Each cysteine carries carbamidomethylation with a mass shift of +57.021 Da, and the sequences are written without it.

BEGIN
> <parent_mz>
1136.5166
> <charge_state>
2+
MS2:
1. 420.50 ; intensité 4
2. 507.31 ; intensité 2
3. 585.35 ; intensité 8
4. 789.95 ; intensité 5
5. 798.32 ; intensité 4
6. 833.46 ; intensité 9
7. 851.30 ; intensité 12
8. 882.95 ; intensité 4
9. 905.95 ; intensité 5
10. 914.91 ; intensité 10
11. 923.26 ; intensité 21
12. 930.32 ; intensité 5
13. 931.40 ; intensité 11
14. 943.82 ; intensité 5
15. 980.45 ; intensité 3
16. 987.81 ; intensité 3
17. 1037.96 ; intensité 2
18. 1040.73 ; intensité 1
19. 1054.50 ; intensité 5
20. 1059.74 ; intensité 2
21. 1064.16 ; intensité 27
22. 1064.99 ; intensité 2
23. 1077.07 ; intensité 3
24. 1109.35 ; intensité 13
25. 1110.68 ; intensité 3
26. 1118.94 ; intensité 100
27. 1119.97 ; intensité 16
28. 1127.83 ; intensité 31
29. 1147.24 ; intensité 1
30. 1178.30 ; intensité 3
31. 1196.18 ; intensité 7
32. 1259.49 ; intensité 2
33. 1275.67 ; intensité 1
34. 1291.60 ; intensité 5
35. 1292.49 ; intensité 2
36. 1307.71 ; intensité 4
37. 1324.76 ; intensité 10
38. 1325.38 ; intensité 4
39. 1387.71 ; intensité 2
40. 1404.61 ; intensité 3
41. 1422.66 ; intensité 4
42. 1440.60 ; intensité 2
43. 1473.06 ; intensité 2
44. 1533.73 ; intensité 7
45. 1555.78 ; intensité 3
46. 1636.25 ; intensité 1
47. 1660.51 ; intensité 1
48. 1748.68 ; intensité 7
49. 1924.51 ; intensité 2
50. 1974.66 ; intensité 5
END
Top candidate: QAVEM[Dioxidation]KNDKSEEEQSSSSVK
Certainty: 0.85
Other possibilities: none close
Calculated mass: 2271.0172 Da
Precursor mass error: +0.6 ppm
Backbone bonds with an ion: 7 of 19
Protein: Heterogeneous nuclear ribonucleoproteins C1/C2 (HNRNPC, P07910)
Protein positions: 224-243
Taxon: Homo sapiens
Neutral mass: 2271.019 Da
Peak assignments: 507.31 = y5, 851.30 = y8, 980.45 = y9, 1109.35 = y10, 1324.76 = y12, 923.26 = y16^2+, 833.46 = b7, 1178.30 = y11-18, 1422.66 = y13-17, 930.32 = b8-18, 931.40 = b8-17, 1404.61 = b12-17, 1533.73 = b13-17, 1660.51 = b14-18, 1748.68 = b15-17, 1127.83 = parent-18^2+

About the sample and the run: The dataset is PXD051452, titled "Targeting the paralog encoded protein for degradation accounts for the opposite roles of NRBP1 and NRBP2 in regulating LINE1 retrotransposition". The analysed material came from Homo sapiens. The sample: strain: MCF-7; material: cells; extract: immunoprecipitate, in-gel trypsin digest. Enzyme used for proteolysis: trypsin. The fragment scans are low resolution (about ±0.5 m/z).